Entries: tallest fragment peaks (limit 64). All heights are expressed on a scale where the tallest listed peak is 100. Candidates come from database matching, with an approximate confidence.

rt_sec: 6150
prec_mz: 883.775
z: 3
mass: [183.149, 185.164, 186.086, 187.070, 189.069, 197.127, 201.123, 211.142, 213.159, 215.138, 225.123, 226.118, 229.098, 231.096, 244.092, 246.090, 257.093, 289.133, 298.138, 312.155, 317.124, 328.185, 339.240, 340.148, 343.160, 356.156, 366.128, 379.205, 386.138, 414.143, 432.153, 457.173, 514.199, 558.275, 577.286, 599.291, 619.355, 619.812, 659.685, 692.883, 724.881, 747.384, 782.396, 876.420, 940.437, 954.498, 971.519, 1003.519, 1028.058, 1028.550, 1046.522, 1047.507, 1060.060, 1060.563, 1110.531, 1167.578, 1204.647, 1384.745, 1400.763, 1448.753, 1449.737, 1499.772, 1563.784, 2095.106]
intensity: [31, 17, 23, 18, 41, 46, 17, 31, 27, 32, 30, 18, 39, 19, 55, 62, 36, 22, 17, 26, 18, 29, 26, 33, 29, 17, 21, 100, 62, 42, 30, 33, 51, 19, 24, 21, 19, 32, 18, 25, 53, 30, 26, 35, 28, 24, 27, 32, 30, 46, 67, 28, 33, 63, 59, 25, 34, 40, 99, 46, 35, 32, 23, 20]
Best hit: GMGADVIVTEIDPLKGLEAVM[+15.9949]DGFR
ID confidence: confident
Chemical formula: C115H189N29O38S2
Calculated mass: 2648.3190 Da
Intensity explained: 46%
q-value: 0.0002
Source protein: Adenosylhomocysteinase (ahcY, A0A0K2G8F8)
Location: 228-252
Species: Nitrospira moscoviensis
Ion assignments: b2 189.069, internal-GAD 244.092, b3 246.090, a4 289.133, b4 317.124, internal-DVI 328.185, internal-PLK 339.240, internal-GADV 343.160, y3 379.205, b5-H2O 414.143, b5 432.153, y11++ 619.812, y13-CH4SO++ 692.883, y13++ 724.881, y14++ 782.396, y8-CH4SO 876.420, y18-CH4SO++ 971.519, y18++ 1003.519, y19-CH4SO++ 1028.058, y10-CH4SO 1046.522, y19++ 1060.060, y19++ M+1 1060.563, y10 1110.531, y13 1448.753, y14 1563.784

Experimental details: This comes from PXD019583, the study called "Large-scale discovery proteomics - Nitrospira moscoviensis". Organism(s): Nitrospira moscoviensis. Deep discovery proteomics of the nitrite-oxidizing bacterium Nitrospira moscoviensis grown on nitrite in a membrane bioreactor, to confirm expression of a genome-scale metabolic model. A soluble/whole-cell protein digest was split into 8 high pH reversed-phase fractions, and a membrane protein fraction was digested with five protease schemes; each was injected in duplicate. Conditions of this sample: run type: fraction series; strain: M-1; genome: NZ_CP011801.1; material: cells; medium: NOB mineral salts medium with nitrite; setting: membrane bioreactor, steady state; extract: soluble protein fraction, high pH reversed-phase fractionated; fraction: high pH fraction 7. The enzyme used for digestion was trypsin. Spectrometer: Q Exactive.